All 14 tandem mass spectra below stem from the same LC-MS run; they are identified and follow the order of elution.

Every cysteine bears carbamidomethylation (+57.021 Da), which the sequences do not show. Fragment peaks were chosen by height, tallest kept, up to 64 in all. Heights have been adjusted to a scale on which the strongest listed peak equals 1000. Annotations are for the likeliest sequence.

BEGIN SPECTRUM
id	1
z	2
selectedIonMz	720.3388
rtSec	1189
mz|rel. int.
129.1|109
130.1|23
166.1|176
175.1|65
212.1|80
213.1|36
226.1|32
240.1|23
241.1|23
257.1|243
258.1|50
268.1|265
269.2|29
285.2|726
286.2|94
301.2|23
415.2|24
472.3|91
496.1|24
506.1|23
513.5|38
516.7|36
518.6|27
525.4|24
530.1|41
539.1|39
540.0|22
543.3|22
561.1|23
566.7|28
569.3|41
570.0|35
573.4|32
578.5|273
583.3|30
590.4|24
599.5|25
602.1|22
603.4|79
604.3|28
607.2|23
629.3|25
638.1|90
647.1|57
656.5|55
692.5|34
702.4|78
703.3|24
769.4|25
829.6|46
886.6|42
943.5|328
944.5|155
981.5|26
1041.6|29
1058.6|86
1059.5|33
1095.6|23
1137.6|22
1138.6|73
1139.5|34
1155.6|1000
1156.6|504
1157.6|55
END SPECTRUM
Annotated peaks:
mz,ion
175.1,y1
603.4,y5
829.6,y7
886.6,y8
943.5,y9
472.3,y9++
1058.6,y10
1155.6,y11
578.5,y11++
285.2,b2
1041.6,y10-NH3
1137.6,y11-H2O
1138.6,y11-NH3
638.1,y12-H2O++
268.1,b2-NH3
257.1,a2
583.3,a6
604.3,y5 13C
944.5,y9 13C
1059.5,y10 13C
1139.5,y11-NH3 13C
1156.6,y11 13C
Rank 1: FHPDGGPEGNKER
Probability correct: 0.99
Chemical formula: C61H90N20O21
Protein: Chaperone protein DNAJ, putative (Tb08.10K10.810, Q57YQ8)
Precursor neutral mass: 1438.663 Da

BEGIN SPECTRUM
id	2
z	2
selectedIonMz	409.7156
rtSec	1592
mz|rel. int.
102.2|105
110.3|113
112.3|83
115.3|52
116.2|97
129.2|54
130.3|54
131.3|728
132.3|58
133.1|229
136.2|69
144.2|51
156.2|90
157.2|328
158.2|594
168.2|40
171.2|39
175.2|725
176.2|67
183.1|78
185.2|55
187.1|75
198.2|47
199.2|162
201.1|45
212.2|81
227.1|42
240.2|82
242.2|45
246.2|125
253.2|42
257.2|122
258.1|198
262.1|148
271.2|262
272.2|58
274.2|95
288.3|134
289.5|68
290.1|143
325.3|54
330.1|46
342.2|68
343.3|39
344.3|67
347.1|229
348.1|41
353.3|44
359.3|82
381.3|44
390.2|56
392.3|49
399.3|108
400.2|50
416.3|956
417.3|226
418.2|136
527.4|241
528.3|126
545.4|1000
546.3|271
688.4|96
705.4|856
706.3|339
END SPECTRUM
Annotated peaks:
mz,ion
175.2,y1
288.3,y2
359.3,y3
416.3,y4
545.4,y5
705.4,y6
353.3,y6++
274.2,b2
157.2,y1-H2O
158.2,y1-NH3
271.2,y2-NH3
342.2,y3-NH3
399.3,y4-NH3
527.4,y5-H2O
688.4,y6-NH3
246.2,a2
417.3,y4 13C
546.3,y5 13C
706.3,y6 13C
Rank 1: LCEGALR
Probability correct: 0.99
Chemical formula: C33H59N11O11S
Protein: Acetyl-CoA carboxylase, putative (Tb08.10K10.720, Q57YR7)
Precursor neutral mass: 817.417 Da

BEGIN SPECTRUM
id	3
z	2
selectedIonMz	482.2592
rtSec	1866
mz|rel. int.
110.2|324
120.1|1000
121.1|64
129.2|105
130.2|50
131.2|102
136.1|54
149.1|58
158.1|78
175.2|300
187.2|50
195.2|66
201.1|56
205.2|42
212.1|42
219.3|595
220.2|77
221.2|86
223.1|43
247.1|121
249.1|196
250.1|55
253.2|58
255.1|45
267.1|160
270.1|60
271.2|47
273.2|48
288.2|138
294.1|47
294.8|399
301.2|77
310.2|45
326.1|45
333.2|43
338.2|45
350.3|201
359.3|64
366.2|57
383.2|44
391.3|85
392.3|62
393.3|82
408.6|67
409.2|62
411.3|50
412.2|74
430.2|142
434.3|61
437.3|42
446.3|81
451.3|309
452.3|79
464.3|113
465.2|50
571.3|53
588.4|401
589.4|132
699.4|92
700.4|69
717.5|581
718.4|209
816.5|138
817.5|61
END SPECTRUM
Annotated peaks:
mz,ion
175.2,y1
288.2,y2
451.3,y3
588.4,y4
294.8,y4++
717.5,y5
816.5,y6
247.1,b2
158.1,y1-NH3
434.3,y3-NH3
571.3,y4-NH3
699.4,y5-H2O
350.3,y5-H2O++
219.3,a2
110.2,H immonium
136.1,Y immonium
452.3,y3 13C
589.4,y4 13C
718.4,y5 13C
817.5,y6 13C
Rank 1: FVEHYLR
Probability correct: 0.99
Chemical formula: C46H66N12O11
Protein: Uncharacterized protein (Tb08.5H5.720, Q57UI2)
Precursor neutral mass: 962.504 Da

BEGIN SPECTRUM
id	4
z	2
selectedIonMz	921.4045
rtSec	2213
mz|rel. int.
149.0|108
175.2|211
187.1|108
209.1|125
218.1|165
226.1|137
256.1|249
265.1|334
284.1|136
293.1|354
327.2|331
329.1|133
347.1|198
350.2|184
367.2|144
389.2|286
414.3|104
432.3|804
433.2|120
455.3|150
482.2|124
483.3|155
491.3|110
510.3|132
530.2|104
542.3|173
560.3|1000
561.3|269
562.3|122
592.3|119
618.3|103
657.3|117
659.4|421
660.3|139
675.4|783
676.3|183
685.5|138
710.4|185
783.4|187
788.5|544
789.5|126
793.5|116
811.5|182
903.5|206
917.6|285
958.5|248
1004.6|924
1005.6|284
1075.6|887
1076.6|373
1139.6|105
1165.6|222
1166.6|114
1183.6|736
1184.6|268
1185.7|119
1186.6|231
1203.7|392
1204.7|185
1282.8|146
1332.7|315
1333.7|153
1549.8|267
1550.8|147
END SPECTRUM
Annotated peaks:
mz,ion
175.2,y1
389.2,y3
618.3,y5
675.4,y6
788.5,y7
917.6,y8
1004.6,y9
1075.6,y10
1203.7,y11
1332.7,y12
1549.8,y14
293.1,b2
350.2,b3
510.3,b4
657.3,y6-H2O
1186.6,y11-NH3
265.1,a2
482.2,a4
676.3,y6 13C
789.5,y7 13C
1005.6,y9 13C
1076.6,y10 13C
1204.7,y11 13C
1333.7,y12 13C
1550.8,y14 13C
Rank 1: YEGCEQASEIGNDTLR
Probability correct: 0.99
Chemical formula: C74H116N22O31S
Protein: RNA pseudouridylate synthase protein, putative (Tb09.160.5220, Q38EM9)
Precursor neutral mass: 1840.794 Da

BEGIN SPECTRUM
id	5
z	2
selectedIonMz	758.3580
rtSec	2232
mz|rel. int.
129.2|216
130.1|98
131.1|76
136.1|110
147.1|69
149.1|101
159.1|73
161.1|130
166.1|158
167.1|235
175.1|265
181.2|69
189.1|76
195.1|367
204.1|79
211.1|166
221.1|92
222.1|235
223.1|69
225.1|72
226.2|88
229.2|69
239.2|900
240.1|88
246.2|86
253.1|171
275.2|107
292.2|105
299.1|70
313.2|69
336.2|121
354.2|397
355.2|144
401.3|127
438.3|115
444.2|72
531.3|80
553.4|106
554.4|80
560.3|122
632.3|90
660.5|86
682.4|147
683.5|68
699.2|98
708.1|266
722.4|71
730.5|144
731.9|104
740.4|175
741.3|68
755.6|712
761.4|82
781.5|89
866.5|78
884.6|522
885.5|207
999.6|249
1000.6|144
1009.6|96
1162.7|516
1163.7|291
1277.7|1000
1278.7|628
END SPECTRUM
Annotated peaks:
mz,ion
175.1,y1
401.3,y3
755.6,y6
884.6,y7
999.6,y8
1162.7,y9
1277.7,y10
708.1,y11++
239.2,b2
354.2,b3
632.3,b5
761.4,b6
866.5,y7-H2O
221.1,b2-H2O
222.1,b2-NH3
336.2,b3-H2O
211.1,a2
136.1,Y immonium
885.5,y7 13C
1000.6,y8 13C
1163.7,y9 13C
1278.7,y10 13C
Rank 1: THDYDEPQELIR
Probability correct: 0.99
Chemical formula: C65H98N18O24
Protein: Trichohyalin-plectin-homology domain-containing protein (Tb11.01.2800, Q383H7)
Precursor neutral mass: 1514.701 Da

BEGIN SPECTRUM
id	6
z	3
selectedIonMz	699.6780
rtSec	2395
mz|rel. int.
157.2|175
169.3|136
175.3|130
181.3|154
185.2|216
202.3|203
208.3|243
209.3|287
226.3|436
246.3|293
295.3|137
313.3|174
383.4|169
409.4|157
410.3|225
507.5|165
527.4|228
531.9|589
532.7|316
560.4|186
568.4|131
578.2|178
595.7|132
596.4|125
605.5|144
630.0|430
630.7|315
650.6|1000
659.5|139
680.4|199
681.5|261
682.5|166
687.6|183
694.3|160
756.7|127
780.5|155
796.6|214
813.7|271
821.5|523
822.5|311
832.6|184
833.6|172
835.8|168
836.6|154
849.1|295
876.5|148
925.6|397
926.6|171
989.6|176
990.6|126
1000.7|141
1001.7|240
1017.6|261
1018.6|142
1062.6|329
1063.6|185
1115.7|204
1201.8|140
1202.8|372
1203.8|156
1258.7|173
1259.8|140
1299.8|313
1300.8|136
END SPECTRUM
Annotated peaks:
mz,ion
246.3,y2
383.4,y3
568.4,y5
681.5,y6
796.6,y7
925.6,y8
1062.6,y9
531.9,y9++
1258.7,y11
630.0,y11++
687.6,y12++
780.5,y13++
226.3,b2
313.3,b3
410.3,b4
208.3,b2-H2O
295.3,b3-H2O
821.5,b7-H2O
1017.6,b9-H2O
849.1,b15-H2O++
1018.6,b9-H2O 13C
1063.6,y9 13C
1259.8,y11 13C
Rank 1: QPSPQWDPVHEDINAHVK
Probability correct: 0.99
Chemical formula: C93H137N27O29
Protein: Uncharacterized protein (Tb08.26A17.130, Q57XF5)
Precursor neutral mass: 2096.012 Da

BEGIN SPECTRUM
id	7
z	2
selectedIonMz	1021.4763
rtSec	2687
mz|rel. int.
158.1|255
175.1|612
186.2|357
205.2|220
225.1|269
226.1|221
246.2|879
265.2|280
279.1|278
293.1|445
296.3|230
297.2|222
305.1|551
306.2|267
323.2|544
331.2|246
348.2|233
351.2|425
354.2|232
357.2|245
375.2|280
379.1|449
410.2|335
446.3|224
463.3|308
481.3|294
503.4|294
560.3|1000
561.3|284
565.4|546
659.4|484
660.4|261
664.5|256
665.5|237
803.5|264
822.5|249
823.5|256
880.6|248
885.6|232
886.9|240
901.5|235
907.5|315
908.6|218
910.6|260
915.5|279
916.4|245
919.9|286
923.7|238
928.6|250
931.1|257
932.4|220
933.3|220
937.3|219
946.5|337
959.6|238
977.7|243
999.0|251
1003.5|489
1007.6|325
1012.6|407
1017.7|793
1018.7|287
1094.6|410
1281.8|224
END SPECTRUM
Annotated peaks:
mz,ion
331.2,y3
565.4,y5
664.5,y6
1017.7,y9
293.1,b2
823.5,b7
910.6,b8
265.2,a2
1012.6,p-H2O++
1018.7,y9 13C
Rank 1: YEASEENSDPQQVSFLAK
Probability correct: 0.90
Chemical formula: C88H132N22O34
Protein: Uncharacterized protein (Tb09.211.0950, Q38E61)
Precursor neutral mass: 2040.938 Da

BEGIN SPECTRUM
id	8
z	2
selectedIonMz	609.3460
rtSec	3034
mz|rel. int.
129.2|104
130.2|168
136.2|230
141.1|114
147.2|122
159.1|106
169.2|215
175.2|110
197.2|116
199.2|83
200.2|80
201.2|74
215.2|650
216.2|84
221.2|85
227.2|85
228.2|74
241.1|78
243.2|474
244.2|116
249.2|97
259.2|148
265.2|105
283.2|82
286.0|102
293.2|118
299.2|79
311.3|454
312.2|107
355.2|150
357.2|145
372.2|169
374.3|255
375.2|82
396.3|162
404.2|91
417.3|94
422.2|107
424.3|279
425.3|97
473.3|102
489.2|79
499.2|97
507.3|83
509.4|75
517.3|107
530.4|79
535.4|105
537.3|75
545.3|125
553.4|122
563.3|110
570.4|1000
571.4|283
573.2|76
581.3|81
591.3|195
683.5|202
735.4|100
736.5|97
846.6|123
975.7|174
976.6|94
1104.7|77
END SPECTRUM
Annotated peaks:
mz,ion
147.2,y1
374.3,y3
473.3,y4
570.4,y5
286.0,y5++
683.5,y6
846.6,y7
975.7,y8
1104.7,y9
243.2,b2
372.2,b3
535.4,b4
129.2,y1-H2O
517.3,b4-H2O
215.2,a2
507.3,a4
136.2,Y immonium
375.2,y3 13C
571.4,y5 13C
976.6,y8 13C
Rank 1: IEEYLPVNIK
Probability correct: 0.99
Chemical formula: C57H92N12O17
Protein: Transmembrane protein (Tb11.47.0022, Q387C5)
Precursor neutral mass: 1216.677 Da

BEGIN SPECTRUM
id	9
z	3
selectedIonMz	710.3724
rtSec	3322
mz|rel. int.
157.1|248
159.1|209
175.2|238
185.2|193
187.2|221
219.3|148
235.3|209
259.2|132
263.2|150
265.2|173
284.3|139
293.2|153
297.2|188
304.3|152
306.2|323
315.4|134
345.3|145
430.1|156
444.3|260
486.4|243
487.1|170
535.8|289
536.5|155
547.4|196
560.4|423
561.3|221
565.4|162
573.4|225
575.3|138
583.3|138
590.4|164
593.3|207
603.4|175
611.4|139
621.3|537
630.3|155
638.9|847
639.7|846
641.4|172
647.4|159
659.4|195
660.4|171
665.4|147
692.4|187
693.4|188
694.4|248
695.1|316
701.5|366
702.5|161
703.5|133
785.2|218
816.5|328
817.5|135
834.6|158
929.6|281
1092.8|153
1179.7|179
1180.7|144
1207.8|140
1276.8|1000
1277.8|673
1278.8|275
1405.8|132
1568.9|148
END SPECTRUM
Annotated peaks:
mz,ion
175.2,y1
345.3,y3
444.3,y4
573.4,y5
701.5,y6
816.5,y7
929.6,y8
1092.8,y9
1179.7,y10
590.4,y10++
1276.8,y11
638.9,y11++
1405.8,y12
1568.9,y13
785.2,y13++
157.1,b2
315.4,b4
297.2,b4-H2O
834.6,y14++ or b15-H2O++
702.5,y6 13C
817.5,y7 13C
1180.7,y10 13C
1277.8,y11 13C
Rank 1: GVTGFVYEPSYLDKEVGIR
Probability correct: 0.99
Chemical formula: C98H149N23O30
Protein: Citrate synthase (Tb10.05.0150, Q388Q5)
Precursor neutral mass: 2128.095 Da

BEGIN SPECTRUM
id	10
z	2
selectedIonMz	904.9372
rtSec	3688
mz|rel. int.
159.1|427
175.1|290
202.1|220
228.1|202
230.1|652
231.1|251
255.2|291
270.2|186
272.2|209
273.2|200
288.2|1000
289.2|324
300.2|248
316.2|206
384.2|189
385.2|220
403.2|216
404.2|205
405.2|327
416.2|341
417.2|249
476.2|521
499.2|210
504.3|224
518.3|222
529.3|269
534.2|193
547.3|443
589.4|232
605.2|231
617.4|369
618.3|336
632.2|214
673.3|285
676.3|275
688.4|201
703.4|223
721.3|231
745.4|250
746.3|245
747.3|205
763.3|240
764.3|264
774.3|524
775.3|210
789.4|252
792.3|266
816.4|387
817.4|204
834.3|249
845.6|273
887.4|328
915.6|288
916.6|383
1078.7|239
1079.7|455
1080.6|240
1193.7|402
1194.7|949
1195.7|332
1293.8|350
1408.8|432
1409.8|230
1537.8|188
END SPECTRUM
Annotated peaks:
mz,ion
175.1,y1
288.2,y2
403.2,y3
504.3,y4
617.4,y5
915.6,y8
1078.7,y9
1193.7,y10
202.1,b3
270.2,y2-H2O
255.2,b4-H2O
384.2,b5-H2O
499.2,b6-H2O
703.4,a8
385.2,y3-H2O or b5-NH3
Rank 1: GGSAEDVDYANLLTDIR
Probability correct: 0.99
Chemical formula: C76H121N21O30
Protein: Kinetoplast polyadenylation/uridylation factor 2 (Tb11.01.5980, Q381Z9)
Precursor neutral mass: 1807.860 Da

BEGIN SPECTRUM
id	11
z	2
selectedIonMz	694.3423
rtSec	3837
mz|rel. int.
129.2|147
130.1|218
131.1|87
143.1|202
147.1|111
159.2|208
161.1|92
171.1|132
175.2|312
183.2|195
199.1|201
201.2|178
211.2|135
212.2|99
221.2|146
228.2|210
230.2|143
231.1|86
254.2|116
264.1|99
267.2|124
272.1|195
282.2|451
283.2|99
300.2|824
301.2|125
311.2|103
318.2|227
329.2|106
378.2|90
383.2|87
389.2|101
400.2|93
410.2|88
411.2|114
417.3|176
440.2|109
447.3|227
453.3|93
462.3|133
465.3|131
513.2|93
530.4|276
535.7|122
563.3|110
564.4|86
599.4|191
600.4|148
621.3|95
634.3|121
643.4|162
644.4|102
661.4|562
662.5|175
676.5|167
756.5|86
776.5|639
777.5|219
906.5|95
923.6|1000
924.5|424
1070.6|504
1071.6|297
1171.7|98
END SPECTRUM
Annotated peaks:
mz,ion
175.2,y1
417.3,y3
530.4,y4
661.4,y5
776.5,y6
923.6,y7
462.3,y7++
1070.6,y8
1171.7,y9
130.1,b1
318.2,b3
465.3,b4
906.5,y7-NH3
199.1,b2-H2O
300.2,b3-H2O
447.3,b4-H2O
662.5,y5 13C
777.5,y6 13C
924.5,y7 13C
1071.6,y8 13C
Rank 1: (+42.01)-SSTFFDMLNKR
Probability correct: 0.99
Chemical formula: C61H94N16O19S
Protein: Orotidine 5'-phosphate decarboxylase (Tb05.6E7.750, Q57U85)
Precursor neutral mass: 1386.670 Da

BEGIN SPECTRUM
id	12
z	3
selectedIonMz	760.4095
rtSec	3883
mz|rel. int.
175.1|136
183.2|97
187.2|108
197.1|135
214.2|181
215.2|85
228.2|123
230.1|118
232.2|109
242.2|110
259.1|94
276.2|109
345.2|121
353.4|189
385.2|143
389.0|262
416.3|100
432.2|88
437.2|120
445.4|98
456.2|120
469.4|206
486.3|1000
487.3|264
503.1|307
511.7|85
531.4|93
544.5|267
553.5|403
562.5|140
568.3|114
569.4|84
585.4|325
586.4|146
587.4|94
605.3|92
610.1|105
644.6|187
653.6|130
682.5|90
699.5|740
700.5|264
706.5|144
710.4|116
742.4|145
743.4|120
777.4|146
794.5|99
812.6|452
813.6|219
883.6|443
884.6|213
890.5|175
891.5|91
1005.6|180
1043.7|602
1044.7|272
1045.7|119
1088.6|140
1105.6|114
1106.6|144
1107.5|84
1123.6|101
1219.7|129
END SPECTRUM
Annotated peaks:
mz,ion
175.1,y1
276.2,y2
486.3,y4
585.4,y5
699.5,y6
812.6,y7
883.6,y8
1043.7,y9
242.2,b2
794.5,b7
1123.6,b10
562.5,b10++
469.4,y4-NH3
682.5,y6-NH3
385.2,b3-NH3
777.4,b7-NH3
1005.6,b9-NH3
1105.6,b10-H2O
553.5,b10-H2O++
214.2,a2
568.3,b5-H2O or y5-NH3
487.3,y4 13C
700.5,y6 13C
813.6,y7 13C
884.6,y8 13C
1044.7,y9 13C
Rank 1: QLCALHAIDTLCALNVPITR
Probability correct: 0.99
Chemical formula: C98H167N29O29S2
Protein: REH2 DRSM domain-containing protein (Tb11.0320, Q4FKH6)
Precursor neutral mass: 2278.207 Da

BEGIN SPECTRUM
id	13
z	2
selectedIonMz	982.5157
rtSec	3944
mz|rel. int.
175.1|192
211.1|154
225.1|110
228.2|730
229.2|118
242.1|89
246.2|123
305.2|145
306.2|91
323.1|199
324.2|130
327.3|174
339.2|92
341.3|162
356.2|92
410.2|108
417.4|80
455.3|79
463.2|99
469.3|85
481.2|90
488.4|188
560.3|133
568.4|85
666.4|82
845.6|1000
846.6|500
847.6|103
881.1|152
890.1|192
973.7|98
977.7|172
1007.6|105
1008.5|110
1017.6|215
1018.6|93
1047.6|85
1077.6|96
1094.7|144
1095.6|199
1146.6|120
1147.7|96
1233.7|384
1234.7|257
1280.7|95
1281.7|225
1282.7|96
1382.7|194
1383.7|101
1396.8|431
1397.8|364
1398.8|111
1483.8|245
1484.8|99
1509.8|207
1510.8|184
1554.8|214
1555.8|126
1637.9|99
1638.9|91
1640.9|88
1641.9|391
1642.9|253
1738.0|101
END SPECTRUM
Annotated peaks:
mz,ion
175.1,y1
417.4,y3
488.4,y4
845.6,y7
1017.6,y9
1146.6,y10
1233.7,y11
1396.8,y12
1509.8,y13
1637.9,y14
228.2,b2
327.3,b3
455.3,b4
568.4,b5
211.1,b2-NH3
973.7,p-H2O++
846.6,y7 13C
1018.6,y9 13C
1147.7,y10 13C
1234.7,y11 13C
1397.8,y12 13C
1510.8,y13 13C
1638.9,y14 13C
Rank 1: VQVQLYSEGDPFIALER
Probability correct: 0.99
Chemical formula: C89H138N22O28
Protein: Procyclic form surface glycoprotein (Tb10.26.0790, Q389L7)
Precursor neutral mass: 1963.017 Da

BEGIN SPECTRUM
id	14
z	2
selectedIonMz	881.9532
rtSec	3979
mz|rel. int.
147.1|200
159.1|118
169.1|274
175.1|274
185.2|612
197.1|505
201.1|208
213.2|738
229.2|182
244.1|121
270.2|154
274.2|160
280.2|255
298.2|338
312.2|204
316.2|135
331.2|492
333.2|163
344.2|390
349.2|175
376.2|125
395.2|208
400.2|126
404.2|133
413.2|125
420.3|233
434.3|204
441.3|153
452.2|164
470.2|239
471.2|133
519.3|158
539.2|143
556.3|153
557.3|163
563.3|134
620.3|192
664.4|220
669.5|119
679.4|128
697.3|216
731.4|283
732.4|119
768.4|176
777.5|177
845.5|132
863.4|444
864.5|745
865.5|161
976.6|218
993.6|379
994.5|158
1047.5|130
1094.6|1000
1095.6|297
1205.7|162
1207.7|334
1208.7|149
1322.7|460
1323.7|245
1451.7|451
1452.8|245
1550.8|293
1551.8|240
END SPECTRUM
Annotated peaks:
mz,ion
175.1,y1
434.3,y3
563.3,y4
664.4,y5
777.5,y6
864.5,y7
993.6,y8
1094.6,y9
1207.7,y10
1322.7,y11
1451.7,y12
1550.8,y13
213.2,b2
312.2,b3
441.3,b4
556.3,b5
669.5,b6
185.2,a2
865.5,y7 13C
994.5,y8 13C
1095.6,y9 13C
1208.7,y10 13C
1323.7,y11 13C
1452.8,y12 13C
1551.8,y13 13C
Rank 1: LVVEDITESLTEMQR
Probability correct: 0.99
Chemical formula: C74H127N19O28S
Protein: TRUD domain-containing protein (TB927.1.1600, Q4GZ59)
Precursor neutral mass: 1761.892 Da

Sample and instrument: This sample is of Trypanosoma brucei origin. The study asks how the organizer protein RESC14 shapes protein interactions within the RNA editing substrate binding complex in Trypanosoma brucei mitochondria. RESC6 and RESC8 were TurboID-tagged in a RESC14 RNAi background, biotinylated mitochondrial proteins were pulled down with streptavidin, and the parental 29-13 cells served as the negative control. Experimental condition: strain: procyclic form 29-13; material: mitochondrial extract; extract: streptavidin pulldown of biotinylated proteins; genotype: RESC6-TurboID, RESC14 RNAi. The proteins were cleaved with trypsin. Spectra were recorded on Orbitrap Fusion Lumos using HCD fragmentation. Low-resolution MS/MS; allow 0.5 m/z on fragment masses.